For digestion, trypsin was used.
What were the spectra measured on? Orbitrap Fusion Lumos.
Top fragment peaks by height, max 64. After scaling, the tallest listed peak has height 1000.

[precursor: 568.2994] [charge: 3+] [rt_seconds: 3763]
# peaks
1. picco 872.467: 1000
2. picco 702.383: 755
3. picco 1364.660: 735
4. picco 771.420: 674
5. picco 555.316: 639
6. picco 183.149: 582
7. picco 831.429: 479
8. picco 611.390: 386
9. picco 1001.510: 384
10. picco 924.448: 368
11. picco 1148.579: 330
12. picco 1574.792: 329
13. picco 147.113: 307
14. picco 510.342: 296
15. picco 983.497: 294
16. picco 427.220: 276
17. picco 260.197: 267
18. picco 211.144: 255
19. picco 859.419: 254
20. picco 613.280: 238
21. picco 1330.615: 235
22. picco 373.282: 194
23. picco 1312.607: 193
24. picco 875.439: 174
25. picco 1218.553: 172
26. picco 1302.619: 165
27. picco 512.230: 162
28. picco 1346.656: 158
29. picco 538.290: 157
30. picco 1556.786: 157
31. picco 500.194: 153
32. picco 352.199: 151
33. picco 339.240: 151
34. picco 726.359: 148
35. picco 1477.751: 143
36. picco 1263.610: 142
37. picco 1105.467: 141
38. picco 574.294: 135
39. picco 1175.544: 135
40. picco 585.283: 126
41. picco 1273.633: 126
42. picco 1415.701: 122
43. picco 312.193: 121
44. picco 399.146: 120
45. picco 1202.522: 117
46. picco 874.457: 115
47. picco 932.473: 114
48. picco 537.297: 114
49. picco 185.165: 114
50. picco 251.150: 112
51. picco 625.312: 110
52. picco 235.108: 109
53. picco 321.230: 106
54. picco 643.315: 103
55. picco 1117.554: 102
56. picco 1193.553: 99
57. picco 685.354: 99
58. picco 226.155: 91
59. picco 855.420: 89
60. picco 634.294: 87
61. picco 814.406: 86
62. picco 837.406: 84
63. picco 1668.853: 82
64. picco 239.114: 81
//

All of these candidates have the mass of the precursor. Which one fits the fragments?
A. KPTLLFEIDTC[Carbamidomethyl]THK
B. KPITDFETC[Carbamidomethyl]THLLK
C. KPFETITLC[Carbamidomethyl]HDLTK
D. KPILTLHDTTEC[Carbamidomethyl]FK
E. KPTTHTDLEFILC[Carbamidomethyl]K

Answer: B

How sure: 0.99
Fragment matches: y1 147.113; internal-PI-CO 183.149; internal-PI 211.144; b2 226.155; internal-TH 239.114; internal-HL 251.150; y2 260.197; internal-PIT 312.193; b3-H2O 321.230; b3 339.240; internal-THL 352.199; y3 373.282; internal-C[Carbamidomethyl]TH 399.146; internal-PITD 427.220; internal-TC[Carbamidomethyl]TH 500.194; y4 510.342; internal-C[Carbamidomethyl]THL 512.230; b5-NH3 538.290; b5 555.316; y5 611.390; b6-NH3 685.354; b6 702.383; y6 771.420; b7-NH3 814.406; b7 831.429; y7 872.467; b8 932.473; y8-H2O 983.497; y8 1001.510; y9 1148.579; b10-H2O 1175.544; b10 1193.553; y10 1263.610; a11 1302.619; b11-H2O 1312.607; b11 1330.615; y11-H2O 1346.656; y11 1364.660; y12 1477.751; b13 1556.786; y13 1574.792